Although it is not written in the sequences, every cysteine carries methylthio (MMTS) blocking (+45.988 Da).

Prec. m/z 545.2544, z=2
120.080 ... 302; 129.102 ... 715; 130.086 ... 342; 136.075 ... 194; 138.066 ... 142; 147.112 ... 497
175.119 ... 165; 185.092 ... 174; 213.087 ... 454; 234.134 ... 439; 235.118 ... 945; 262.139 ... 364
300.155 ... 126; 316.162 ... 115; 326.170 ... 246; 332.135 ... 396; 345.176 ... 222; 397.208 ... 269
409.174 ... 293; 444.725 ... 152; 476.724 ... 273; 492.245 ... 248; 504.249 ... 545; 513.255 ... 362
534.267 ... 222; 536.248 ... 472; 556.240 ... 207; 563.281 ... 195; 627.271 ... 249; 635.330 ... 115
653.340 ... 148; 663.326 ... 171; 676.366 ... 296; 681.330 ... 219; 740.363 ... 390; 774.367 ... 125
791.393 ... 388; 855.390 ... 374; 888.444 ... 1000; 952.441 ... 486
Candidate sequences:
1. HPDLAFM[Oxidation]DK - 99%
Mods: oxidation on M7
Calculated monoisotopic mass: 1088.4961 Da
Mass error: -1.7 ppm
Share of listed intensity explained: 84%
Cleavages seen: 7 of 8
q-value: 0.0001
Source protein: Uncharacterized protein (AXG93_1052s1320, A0A176VU33)
Residues: 253-261
Precursor neutral mass: 1088.494 Da
Explained peaks:
120.080	F immonium
129.102	y1-18
130.086	y1-17
147.112	y1
185.092	internal-PD-28
213.087	internal-PD
235.118	b2
262.139	y2
300.155	internal-DLA
326.170	internal-PDL
332.135	b3-18
345.176	y3-64
397.208	internal-PDLA
409.174	y3
444.725	y8-64^2
476.724	y8^2
492.245	y4-64
513.255	precursor-64^2
534.267	b5
536.248	precursor-18^2
556.240	y4
563.281	y5-64
653.340	a6
663.326	b6-18
676.366	y6-64
681.330	b6
740.363	y6
791.393	y7-64
855.390	y7
888.444	y8-64
952.441	y8

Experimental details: Derived from Marchantia polymorpha. The enzyme used for digestion was trypsin. The instrument was Orbitrap Exploris 480, and the fragmentation method was HCD.